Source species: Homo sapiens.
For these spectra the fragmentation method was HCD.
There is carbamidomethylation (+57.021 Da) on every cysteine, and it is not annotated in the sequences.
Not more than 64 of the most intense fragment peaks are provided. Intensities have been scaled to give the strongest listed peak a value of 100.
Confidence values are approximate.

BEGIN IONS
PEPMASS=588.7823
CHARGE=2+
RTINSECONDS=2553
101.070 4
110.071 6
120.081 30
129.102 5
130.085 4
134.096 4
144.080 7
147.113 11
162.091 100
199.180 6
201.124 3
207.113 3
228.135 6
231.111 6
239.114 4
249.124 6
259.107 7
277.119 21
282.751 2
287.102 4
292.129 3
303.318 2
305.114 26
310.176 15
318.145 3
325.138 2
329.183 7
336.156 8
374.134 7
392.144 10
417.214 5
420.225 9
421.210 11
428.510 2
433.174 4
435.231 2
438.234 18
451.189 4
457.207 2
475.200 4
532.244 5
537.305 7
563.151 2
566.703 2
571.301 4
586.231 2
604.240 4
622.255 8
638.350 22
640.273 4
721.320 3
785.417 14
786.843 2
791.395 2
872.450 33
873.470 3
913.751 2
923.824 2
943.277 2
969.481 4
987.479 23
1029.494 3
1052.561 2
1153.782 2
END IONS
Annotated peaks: 147.113 = y1, 310.176 = y2, 438.234 = y3, 537.305 = y4, 638.350 = y5, 785.417 = y6, 872.450 = y7, 987.479 = y8, 305.114 = b2, 392.144 = b3, 129.102 = y1-H2O, 130.085 = y1-NH3, 420.225 = y3-H2O, 421.210 = y3-NH3, 287.102 = b2-H2O, 374.134 = b3-H2O, 622.255 = b5-H2O, 721.320 = b6-H2O, 162.091 = a1, 277.119 = a2, 201.124 = internal TV, 228.135 = internal VQ, 231.111 = internal FT-H2O, 249.124 = internal FT, 292.129 = internal QY, 318.145 = internal SFT-H2O, 329.183 = internal TVQ, 336.156 = internal SFT, 101.070 = imm(Q), 120.081 = imm(F)
Proposed peptide: (ac)-FDSFTVQYK, probability 0.99
Chemical formula: C56H77N11O17
Protein match: Tenascin-X (TNXB, P22105)
Protein's organism: Homo sapiens
Measured neutral mass: 1175.550 Da
Order taken from the database: none